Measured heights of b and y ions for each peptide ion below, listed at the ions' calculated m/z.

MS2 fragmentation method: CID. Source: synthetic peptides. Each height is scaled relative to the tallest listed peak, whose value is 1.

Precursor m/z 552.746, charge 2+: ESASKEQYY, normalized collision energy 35
-----
(182.081, 0.692) y1
(217.082, 0.026) b2
(252.127, 0.051) b5++
(288.119, 0.051) b3
(345.145, 1.000) y2
(375.151, 0.051) b4
(409.190, 0.077) y6++
(444.709, 0.282) y7++
(462.209, 0.256) b8++
(473.203, 0.154) y3
(488.225, 0.077) y8++
(503.246, 0.077) b5
(602.246, 0.128) y4
(632.289, 0.077) b6
(730.341, 0.231) y5
(760.347, 0.205) b7
(817.373, 0.359) y6
(888.410, 0.359) y7
(923.411, 0.333) b8
-----

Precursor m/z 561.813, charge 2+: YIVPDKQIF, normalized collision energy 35
-----
(166.086, 0.080) y1
(277.155, 0.520) b2
(279.170, 0.030) y2
(358.703, 0.010) b6++
(374.205, 0.020) y6++
(376.223, 0.510) b3
(422.732, 0.020) b7++
(423.740, 0.150) y7++
(473.276, 0.010) b4
(479.274, 0.300) b8++
(480.282, 0.060) y8++
(650.351, 0.010) y5
(716.398, 0.020) b6
(747.404, 1.000) y6
(844.456, 0.120) b7
(846.472, 0.360) y7
(957.540, 0.350) b8
-----

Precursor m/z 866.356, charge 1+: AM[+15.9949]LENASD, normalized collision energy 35
-----
(332.164, 0.030) b3
(406.157, 0.030) y4
(461.206, 0.160) b4
(535.199, 0.060) y5
(575.249, 0.190) b5
(646.286, 1.000) b6
(648.284, 0.140) y6
(733.319, 0.390) b7
-----

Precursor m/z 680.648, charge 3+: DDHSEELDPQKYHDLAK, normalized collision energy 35
-----
(218.150, 0.010) y2
(331.234, 0.060) y3
(368.120, 0.040) b3
(373.695, 0.010) y6++
(437.743, 0.030) y7++
(446.261, 0.030) y4
(455.152, 0.020) b4
(501.772, 0.020) y8++
(550.298, 1.000) y9++
(583.320, 0.050) y5
(584.195, 0.040) b5
(607.812, 0.040) y10++
(647.781, 0.030) b11++
(664.354, 0.100) y11++
(713.237, 0.070) b6
(728.875, 0.050) y12++
(729.313, 0.030) b12++
(746.383, 0.120) y6
(793.396, 0.100) y13++
(797.842, 0.040) b13++
(826.321, 0.090) b7
(836.912, 0.240) y14++
(855.356, 0.130) b14++
(874.478, 0.100) y7
(905.442, 0.050) y15++
(911.898, 0.020) b15++
(941.348, 0.530) b8
(947.416, 0.120) b16++
(1099.589, 0.030) y9
(1166.460, 0.020) b10
-----

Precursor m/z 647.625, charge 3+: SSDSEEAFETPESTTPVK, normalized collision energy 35
-----
(290.098, 0.080) b3
(343.234, 0.080) y3
(377.130, 0.080) b4
(429.732, 0.720) y8++
(444.282, 0.080) y4
(480.256, 0.400) y9++
(506.173, 0.200) b5
(544.777, 0.080) y10++
(545.329, 0.040) y5
(618.311, 0.520) y11++
(632.361, 0.280) y6
(706.253, 0.360) b7
(718.351, 0.200) y13++
(761.404, 0.040) y7
(782.872, 0.120) y14++
(826.388, 0.160) y15++
(853.321, 0.240) b8
(858.457, 1.000) y8
(883.902, 0.600) y16++
(959.504, 0.120) y9
(982.364, 0.400) b9
(1083.411, 0.360) b10
-----

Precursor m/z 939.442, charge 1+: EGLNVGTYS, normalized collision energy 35
-----
(414.198, 0.020) b4
(427.182, 0.030) y4
(513.267, 0.220) b5
(526.251, 0.160) y5
(570.288, 0.070) b6
(640.294, 0.110) y6
(671.336, 0.150) b7
(753.378, 0.040) y7
(810.399, 0.030) y8
(834.399, 1.000) b8
-----

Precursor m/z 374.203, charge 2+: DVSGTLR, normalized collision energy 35
-----
(215.103, 0.430) b2
(302.135, 0.060) b3
(389.251, 0.010) y3
(446.272, 0.090) y4
(533.304, 1.000) y5
-----

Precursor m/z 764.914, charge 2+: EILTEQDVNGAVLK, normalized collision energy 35
-----
(243.134, 0.070) b2
(260.197, 0.110) y2
(356.218, 0.150) b3
(359.265, 0.230) y3
(408.235, 0.010) y8++
(430.302, 0.060) y4
(457.266, 0.110) b4
(472.264, 0.090) y9++
(487.324, 0.240) y5
(536.785, 0.020) y10++
(586.308, 0.170) b5
(587.309, 0.350) y11++
(601.367, 0.610) y6
(643.851, 0.910) y12++
(700.435, 0.260) y7
(714.367, 0.150) b6
(815.462, 0.570) y8
(829.394, 0.120) b7
(928.462, 0.140) b8
(943.521, 1.000) y9
(1042.505, 0.170) b9
(1072.563, 0.710) y10
(1099.527, 0.040) b10
(1170.564, 0.200) b11
(1173.611, 0.860) y11
(1269.632, 0.240) b12
(1286.695, 0.200) y12
(1382.716, 0.150) b13
-----

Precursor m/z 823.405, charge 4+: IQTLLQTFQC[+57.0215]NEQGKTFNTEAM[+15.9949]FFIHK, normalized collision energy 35
-----
(343.198, 0.077) b3
(569.366, 0.077) b5
(691.393, 0.077) y5
(697.424, 0.038) b6
(700.837, 0.077) y11++
(751.361, 0.115) y12++
(782.693, 0.154) y19+++
(798.472, 0.115) b7
(815.408, 0.385) y13++
(843.919, 0.077) y14++
(865.398, 0.385) y21+++
(907.948, 0.769) y15++
(909.465, 0.269) y7
(945.973, 1.000) b16++
(972.470, 0.077) y16++
(983.474, 0.769) y24+++
(1019.507, 0.115) b17++
(1029.491, 0.077) y17++
(1038.508, 0.038) y8
(1048.835, 0.077) b26+++
(1059.843, 0.077) y26+++
(1109.506, 0.077) y18++
(1127.052, 0.038) b19++
(1173.536, 0.038) y19++
-----

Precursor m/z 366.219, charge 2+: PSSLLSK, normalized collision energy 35
-----
(147.113, 0.100) y1
(185.092, 0.270) b2
(234.145, 0.160) y2
(272.124, 0.040) b3
(347.229, 0.090) y3
(385.208, 0.070) b4
(460.313, 0.080) y4
(498.292, 0.080) b5
(547.345, 0.900) y5
(585.324, 0.050) b6
(634.377, 1.000) y6
-----

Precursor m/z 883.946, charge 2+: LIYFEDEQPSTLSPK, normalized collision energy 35
-----
(331.198, 0.273) y3
(729.414, 1.000) y7
(770.862, 0.545) y13++
(857.473, 0.182) y8
(910.419, 0.091) b7
(986.515, 0.091) y9
(1038.478, 0.545) b8
(1101.542, 0.182) y10
(1230.585, 0.182) y11
(1377.653, 0.182) y12
(1436.694, 0.273) b12
(1523.726, 0.273) b13
-----

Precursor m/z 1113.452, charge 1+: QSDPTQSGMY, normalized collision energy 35
-----
(457.175, 0.010) y4
(529.225, 0.070) b5
(585.234, 0.150) y5
(657.284, 0.190) b6
(686.281, 0.010) y6
(744.316, 0.230) b7
(783.334, 0.940) y7
(801.337, 0.140) b8
(898.361, 0.330) y8
(932.378, 1.000) b9
(985.393, 0.030) y9
-----

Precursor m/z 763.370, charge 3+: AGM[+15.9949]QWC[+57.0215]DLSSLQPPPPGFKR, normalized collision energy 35
-----
(276.101, 0.042) b3
(303.214, 0.042) y2
(351.208, 0.139) y6++
(399.735, 0.139) y7++
(404.160, 0.097) b4
(448.261, 1.000) y8++
(450.282, 0.028) y3
(507.304, 0.014) y4
(512.290, 0.042) y9++
(568.832, 0.014) y10++
(590.239, 0.181) b5
(604.357, 0.153) y5
(612.348, 0.125) y11++
(655.864, 0.097) y12++
(701.409, 0.153) y6
(712.406, 0.083) y13++
(750.270, 0.083) b6
(798.462, 0.208) y7
(849.935, 0.306) y15++
(865.297, 0.069) b7
(895.515, 0.694) y8
(942.975, 0.569) y16++
(978.381, 0.111) b8
(1007.004, 0.181) y17++
(1023.573, 0.097) y9
(1057.495, 0.042) b19++
(1080.522, 0.028) y18++
(1136.657, 0.014) y10
(1152.445, 0.042) b10
(1223.690, 0.014) y11
(1265.529, 0.042) b11
(1310.722, 0.014) y12
(1393.588, 0.222) b12
-----

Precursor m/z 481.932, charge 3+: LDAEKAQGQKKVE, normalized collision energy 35
-----
(148.060, 0.020) y1
(229.118, 0.090) b2
(247.129, 0.010) y2
(300.155, 0.020) b3
(316.192, 0.020) y5++
(344.703, 0.010) y6++
(408.732, 0.010) y7++
(429.198, 0.030) b4
(444.251, 0.240) y8++
(503.319, 0.020) y4
(508.298, 0.120) y9++
(535.285, 0.070) b10++
(557.293, 0.020) b5
(572.820, 0.140) y10++
(599.333, 0.100) b11++
(608.338, 1.000) y11++
(631.377, 0.020) y5
(648.867, 0.330) b12++
(665.852, 0.720) y12++
(688.399, 0.010) y6
-----